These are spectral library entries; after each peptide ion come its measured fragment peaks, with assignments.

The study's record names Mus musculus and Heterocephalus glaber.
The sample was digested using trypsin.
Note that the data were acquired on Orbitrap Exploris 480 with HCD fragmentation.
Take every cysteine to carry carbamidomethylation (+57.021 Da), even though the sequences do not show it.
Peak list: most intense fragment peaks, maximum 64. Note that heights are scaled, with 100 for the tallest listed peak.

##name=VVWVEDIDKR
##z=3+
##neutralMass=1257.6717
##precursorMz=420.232
120.081 = 8
124.346 = 4
127.087 = 9
130.065 = 10
132.081 = 10
158.060 = 5
159.092 = 50 imm W
170.061 = 18
171.149 = 74 a2
175.120 = 17 y1
186.128 = 9
187.087 = 11
199.145 = 15 b2
201.123 = 6
213.140 = 8
227.944 = 58
241.133 = 29
244.129 = 4 int DK
258.161 = 69 int VW-CO
266.165 = 4 y4^2
286.156 = 22 int VW
289.352 = 4
303.214 = 76 y2
318.763 = 4
323.681 = 7 y5^2
327.690 = 4
344.142 = 4
348.510 = 4
379.198 = 6 y6-H2O^2
385.841 = 4
388.197 = 4 y6^2
418.241 = 13 y3
437.737 = 16 y7^2
458.732 = 6
508.266 = 5
522.263 = 17 y8-NH3^2
530.773 = 14 y8^2
531.322 = 12 y4
646.356 = 33 y5
757.384 = 16 y6-H2O
758.361 = 4 y6-NH3
775.395 = 100 y6
787.388 = 5
874.465 = 57 y7
886.476 = 8
912.453 = 5
P(correct): 99%

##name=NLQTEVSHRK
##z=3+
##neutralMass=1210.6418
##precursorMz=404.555
110.072 = 20 imm H
120.081 = 33
129.102 = 66 y1-H2O
130.086 = 30 y1-NH3
136.076 = 11
141.102 = 15
147.113 = 36 y1
155.118 = 12
157.134 = 9
175.120 = 11
183.113 = 28
200.140 = 85 a2
211.108 = 11 b2-NH3
227.943 = 39
228.135 = 9 b2
231.099 = 7 int TE
288.201 = 7
294.182 = 35
301.130 = 11
303.215 = 13 y2
313.692 = 16 y5^2
363.682 = 7
369.207 = 19 y6-H2O^2
369.869 = 17
378.212 = 11 y6^2
385.221 = 25
393.204 = 10
399.211 = 7
410.710 = 7
419.719 = 16
420.210 = 10
425.175 = 7
428.736 = 41 y7^2
440.273 = 21 y3
474.750 = 16
475.248 = 26
475.742 = 16
483.760 = 53 y8-H2O^2
484.254 = 87 y8-NH3^2
486.266 = 26
492.765 = 18 y8^2
496.217 = 10
498.267 = 10
510.290 = 7
513.314 = 15
514.262 = 100
527.305 = 73 y4
531.788 = 7
545.294 = 8
545.794 = 22
554.299 = 35
624.273 = 20
626.377 = 42 y5
627.369 = 8
633.335 = 30
661.333 = 34
678.357 = 9
679.348 = 15
695.315 = 15
737.415 = 8 y6-H2O
755.422 = 27 y6
856.469 = 19 y7
857.454 = 8
866.456 = 7
P(correct): 99%

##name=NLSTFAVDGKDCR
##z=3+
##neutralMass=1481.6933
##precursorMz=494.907
120.081 = 26 imm F
129.102 = 75
136.076 = 7
141.103 = 5
151.557 = 3
155.118 = 8
173.129 = 4
175.119 = 17 y1
183.113 = 13
200.139 = 41 a2
201.124 = 45
211.111 = 4 b2-NH3
221.128 = 8
227.932 = 22
227.963 = 8
228.136 = 9 b2
234.146 = 6
242.185 = 4
249.124 = 4
260.880 = 4
274.188 = 5
284.124 = 6
318.151 = 17 y5^2
320.160 = 6 int TFA
335.151 = 27 y2
336.094 = 3
338.087 = 3
371.708 = 21
375.665 = 12 y6^2
380.221 = 42
387.271 = 10
407.191 = 5 int STFA
425.198 = 8 y7^2
435.216 = 6
436.764 = 22
441.762 = 6
442.258 = 6
450.181 = 5 y3
460.721 = 8 y8^2
472.240 = 4
485.765 = 6
516.315 = 26
534.254 = 4 y9^2
613.323 = 5
631.341 = 100
635.296 = 22 y5
750.319 = 45 y6
759.437 = 43
824.155 = 4
849.389 = 17 y7
920.438 = 17 y8
921.425 = 7
1067.495 = 6 y9
1380.891 = 4
P(correct): 99%

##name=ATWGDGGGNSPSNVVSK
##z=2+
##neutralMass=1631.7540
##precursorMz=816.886
114.349 = 13
129.102 = 16 y1-H2O
159.092 = 100 imm W
227.930 = 67
227.962 = 45
234.145 = 48 y2
333.213 = 27 y3
342.111 = 16
432.279 = 17 y4
730.412 = 44 y7
740.414 = 13
925.086 = 13
988.507 = 29 y10
1045.534 = 12 y11
1102.554 = 35 y12
1196.591 = 13
1218.578 = 13
1274.606 = 42 y14
1276.630 = 13
P(correct): 99%